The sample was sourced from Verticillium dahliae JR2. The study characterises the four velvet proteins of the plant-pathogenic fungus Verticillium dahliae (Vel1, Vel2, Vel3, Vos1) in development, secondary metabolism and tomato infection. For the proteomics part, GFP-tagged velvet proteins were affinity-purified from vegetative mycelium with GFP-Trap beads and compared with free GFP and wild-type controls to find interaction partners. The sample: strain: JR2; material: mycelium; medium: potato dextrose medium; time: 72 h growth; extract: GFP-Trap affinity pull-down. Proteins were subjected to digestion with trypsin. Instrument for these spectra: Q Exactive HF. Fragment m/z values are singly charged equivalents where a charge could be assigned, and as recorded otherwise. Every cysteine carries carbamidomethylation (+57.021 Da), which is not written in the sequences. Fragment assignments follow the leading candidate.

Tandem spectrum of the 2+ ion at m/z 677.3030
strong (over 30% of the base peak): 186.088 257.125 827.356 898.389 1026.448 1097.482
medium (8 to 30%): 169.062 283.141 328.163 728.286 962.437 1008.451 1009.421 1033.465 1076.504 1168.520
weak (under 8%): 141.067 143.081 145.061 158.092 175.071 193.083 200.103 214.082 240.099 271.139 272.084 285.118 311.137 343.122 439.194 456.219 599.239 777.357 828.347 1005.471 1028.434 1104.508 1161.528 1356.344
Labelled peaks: 193.083: y2 | 728.286: y8 | 827.356: y9 | 898.389: y10 | 1026.448: y11 | 1097.482: y12 | 1168.520: y13 | 186.088: b2 | 257.125: b3 | 328.163: b4 | 456.219: b5 | 777.357: b8 | 962.437: b10 | 1033.465: b11 | 1104.508: b12 | 1161.528: b13 | 175.071: y2-18 | 1008.451: y11-18 | 1009.421: y11-17 | 169.062: b2-17 | 240.099: b3-17 | 311.137: b4-17 | 439.194: b5-17 | 158.092: a2 | 1005.471: a11 | 143.081: int AA | 145.061: int GS | 200.103: int AQ | 271.139: int AAQ
Leading candidate: ANAAQAVENAAAGSS + a sodium ion in place of a proton (+21.982 Da) (site open) (90%)
Protein's organism: Verticillium dahliae
Measured neutral mass: 1352.591 Da